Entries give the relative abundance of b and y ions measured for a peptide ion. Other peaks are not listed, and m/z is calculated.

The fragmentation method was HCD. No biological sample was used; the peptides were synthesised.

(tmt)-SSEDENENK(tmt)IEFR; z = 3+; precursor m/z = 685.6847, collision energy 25
175.119	143	y1
322.187	714	y2
518.311	285	y6^2
639.854	285	y8^2
648.304	500	b4
704.375	856	y9^2
746.370	143	b9^2
761.889	71	y10^2
777.346	143	b5
802.912	143	b10^2
867.433	999	b11^2
940.968	214	b12^2
1020.432	71	b7

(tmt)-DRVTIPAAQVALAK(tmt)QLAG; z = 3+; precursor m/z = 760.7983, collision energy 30
147.076	20	y2
260.160	20	y3
345.197	30	b1
351.211	20	b4^2
388.219	20	y4
407.753	50	b5^2
456.279	40	b6^2
465.303	10	y7^2
491.798	110	b7^2
500.821	10	y8^2
527.316	170	b8^2
591.346	999	b9^2
640.880	619	b10^2
676.398	729	b11^2
732.940	240	b12^2
733.948	40	y13^2
745.477	170	y5
768.459	130	b13^2
814.498	60	b5
816.514	230	y6
929.598	170	y7
947.088	70	b14^2
982.588	40	b7
1000.635	220	y8
1011.117	40	b15^2
1053.625	80	b8
1099.704	70	y9
1181.684	60	b9
1227.762	10	y10
1280.752	20	b10
1351.790	20	b11

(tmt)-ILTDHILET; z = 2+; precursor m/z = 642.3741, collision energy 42
343.254	80	b1
405.240	280	b5^2
456.338	60	b2
557.386	50	b3
672.413	999	b4
809.472	120	b5

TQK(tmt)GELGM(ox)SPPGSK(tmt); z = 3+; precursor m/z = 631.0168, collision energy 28
230.114	20	b2
309.195	100	y4^2
357.721	999	y5^2
376.276	40	y1
387.221	20	b5^2
401.237	80	y6^2
443.763	10	b6^2
474.755	30	y7^2
503.265	10	y8^2
520.329	50	y3
545.792	70	b8^2
559.807	20	y9^2
589.308	160	b9^2
617.382	370	y4
624.329	20	y10^2
637.834	60	b10^2
644.393	10	b4
714.435	410	y5
773.435	60	b5
801.467	110	y6
831.468	10	y12^2
886.520	70	b6
943.541	40	b7
948.502	10	y7
1005.524	30	y8
1090.576	40	b8
1177.608	110	b9

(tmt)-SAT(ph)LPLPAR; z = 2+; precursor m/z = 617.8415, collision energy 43
175.119	999	y1
246.156	40	y2
317.202	450	b1
343.209	370	y3
388.239	260	b2
456.293	70	y4
553.346	519	y5
666.430	240	y6

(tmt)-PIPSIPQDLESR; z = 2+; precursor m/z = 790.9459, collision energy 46
175.119	609	y1
262.151	879	y2
327.223	120	b1
391.194	80	y3
440.307	779	b2
504.278	999	y4
619.305	110	y5
624.392	480	b4
737.476	240	b5
844.416	440	y7
1044.532	90	y9
1141.585	509	y10
1406.773	90	b11

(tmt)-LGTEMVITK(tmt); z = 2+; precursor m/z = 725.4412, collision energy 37
343.254	510	b1
376.276	999	y1
400.276	234	b2
477.323	659	y2
501.323	191	b3
590.407	595	y3
630.366	510	b4
689.476	276	y4
761.406	510	b5
820.516	149	y5
860.475	595	b6
949.559	106	y6
973.559	319	b7
1050.607	64	y7
1074.607	106	b8
1107.628	234	y8

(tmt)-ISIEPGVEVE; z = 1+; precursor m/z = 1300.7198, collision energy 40
148.060	30	y1
247.129	20	y2
343.254	519	b1
430.286	999	b2
543.370	190	b3
672.413	160	b4
769.466	20	b5
826.487	40	b6

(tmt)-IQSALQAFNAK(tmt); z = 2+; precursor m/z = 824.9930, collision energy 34
343.254	999	b1
376.276	615	y1
447.313	461	y2
471.313	615	b2
558.345	384	b3
561.356	461	y3
629.382	615	b4
708.424	384	y4
742.466	461	b5
779.461	461	y5
870.525	384	b6
907.520	307	y6
941.562	307	b7
1020.604	230	y7
1088.630	154	b8
1091.641	154	y8
1178.673	230	y9
1202.673	154	b9
1273.710	77	b10
1306.732	307	y10